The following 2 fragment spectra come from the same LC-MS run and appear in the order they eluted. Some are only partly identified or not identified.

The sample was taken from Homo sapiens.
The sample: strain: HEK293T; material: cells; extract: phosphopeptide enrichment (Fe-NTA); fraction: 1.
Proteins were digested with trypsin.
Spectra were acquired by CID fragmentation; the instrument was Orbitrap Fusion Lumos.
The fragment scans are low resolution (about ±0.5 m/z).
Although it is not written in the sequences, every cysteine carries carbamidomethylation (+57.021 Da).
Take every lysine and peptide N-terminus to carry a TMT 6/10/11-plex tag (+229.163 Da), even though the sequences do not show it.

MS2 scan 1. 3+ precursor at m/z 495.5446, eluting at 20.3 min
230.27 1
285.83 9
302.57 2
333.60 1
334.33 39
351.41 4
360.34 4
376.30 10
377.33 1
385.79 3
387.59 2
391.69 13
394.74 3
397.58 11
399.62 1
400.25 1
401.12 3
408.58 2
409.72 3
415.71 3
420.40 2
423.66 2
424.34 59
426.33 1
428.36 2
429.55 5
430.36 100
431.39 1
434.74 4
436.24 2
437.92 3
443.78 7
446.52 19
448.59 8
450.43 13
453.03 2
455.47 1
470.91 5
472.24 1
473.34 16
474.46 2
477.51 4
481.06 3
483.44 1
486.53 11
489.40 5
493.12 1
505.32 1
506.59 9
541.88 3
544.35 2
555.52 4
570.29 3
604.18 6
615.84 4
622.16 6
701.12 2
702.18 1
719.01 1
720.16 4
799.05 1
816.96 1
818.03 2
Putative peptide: S(ph)SS(ph)S(ph)PPPK 0.30; S(ph)S(ph)SS(ph)PPPK 0.25; SS(ph)S(ph)S(ph)PPPK 0.20; S(ph)S(ph)S(ph)SPPPK 0.20
Fragment matches for the leading candidate: 376.30 -> y1+; 473.34 -> y2+; 570.29 -> y3+; 285.83 -> y3++; 334.33 -> y4++; 720.16 -> b4-H3PO4+; 506.59 -> b6++ or b7-H3PO4++; 377.33 -> y1+ isotope; 474.46 -> y2+ isotope

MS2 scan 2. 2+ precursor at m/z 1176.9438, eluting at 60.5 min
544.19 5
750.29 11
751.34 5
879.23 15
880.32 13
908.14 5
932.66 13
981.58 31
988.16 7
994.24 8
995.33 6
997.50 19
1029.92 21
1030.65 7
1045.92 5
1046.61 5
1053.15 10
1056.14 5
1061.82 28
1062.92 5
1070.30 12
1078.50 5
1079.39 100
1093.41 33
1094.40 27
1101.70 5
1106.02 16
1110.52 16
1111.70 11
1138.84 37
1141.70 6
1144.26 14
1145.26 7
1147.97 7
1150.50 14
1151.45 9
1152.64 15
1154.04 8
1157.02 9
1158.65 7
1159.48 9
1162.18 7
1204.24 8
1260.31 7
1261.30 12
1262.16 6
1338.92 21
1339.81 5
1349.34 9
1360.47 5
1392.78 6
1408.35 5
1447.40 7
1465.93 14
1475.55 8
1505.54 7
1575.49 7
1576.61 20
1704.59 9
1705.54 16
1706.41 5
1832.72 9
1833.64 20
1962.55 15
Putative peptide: EM(ox)LMEDVGS(ph)EEEQEEED 0.75; EMLM(ox)EDVGS(ph)EEEQEEED 0.15
Fragment matches for the leading candidate: 1260.31 -> y10+; 750.29 -> b4+; 879.23 -> b5+; 994.24 -> b6+; 1093.41 -> b7+; 1150.50 -> b8+; 1575.49 -> b11+; 1704.59 -> b12+; 1832.72 -> b13+; 1162.18 -> y10-H3PO4+; 1261.30 -> y11-H3PO4+; 1505.54 -> y13-H3PO4+; 751.34 -> b4+ isotope; 995.33 -> b6+ isotope; 1094.40 -> b7+ isotope; 1151.45 -> b8+ isotope; 1262.16 -> y11-H3PO4+ isotope